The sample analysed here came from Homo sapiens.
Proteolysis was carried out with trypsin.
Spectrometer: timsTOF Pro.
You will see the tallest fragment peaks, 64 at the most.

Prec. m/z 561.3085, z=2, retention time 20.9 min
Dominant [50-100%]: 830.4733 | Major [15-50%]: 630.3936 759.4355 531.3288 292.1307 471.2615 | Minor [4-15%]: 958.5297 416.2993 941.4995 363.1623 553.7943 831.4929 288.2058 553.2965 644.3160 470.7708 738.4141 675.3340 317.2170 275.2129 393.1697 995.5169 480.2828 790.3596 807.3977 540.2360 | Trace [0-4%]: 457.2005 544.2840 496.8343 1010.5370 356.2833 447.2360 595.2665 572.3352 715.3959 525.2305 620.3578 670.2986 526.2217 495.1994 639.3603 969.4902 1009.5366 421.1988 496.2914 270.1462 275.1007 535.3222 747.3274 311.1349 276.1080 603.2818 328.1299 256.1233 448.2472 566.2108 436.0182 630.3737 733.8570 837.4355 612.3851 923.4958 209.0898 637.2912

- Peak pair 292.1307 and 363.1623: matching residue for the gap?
  Subtraction gives 71.0316, which matches the residue mass of alanine (A) (71.0371).

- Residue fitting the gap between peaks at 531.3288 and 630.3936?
  The gap amounts to 99.0648; the matching residue is valine (V) at residue mass 99.0684.

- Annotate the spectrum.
  y2 +LR 288.2058
y3 +K 416.2993
y4 +D 531.3288
y5 +V 630.3936
y6 +E 759.4355
y7 +A 830.4733
y8 +Q 958.5297
b2 +YQ 292.1307
b3 +A 363.1623
y5-18 612.3851
y8-17 941.4995
y8-18^2+ 470.7708
y8-17^2+ 471.2615
b2-17 275.1007

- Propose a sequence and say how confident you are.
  {"YQAEVDKLR": "99%"}

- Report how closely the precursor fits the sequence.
  Taking 561.3011 as the calculated m/z, the error equals +13.2 ppm.

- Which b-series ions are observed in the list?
  b2 and b3.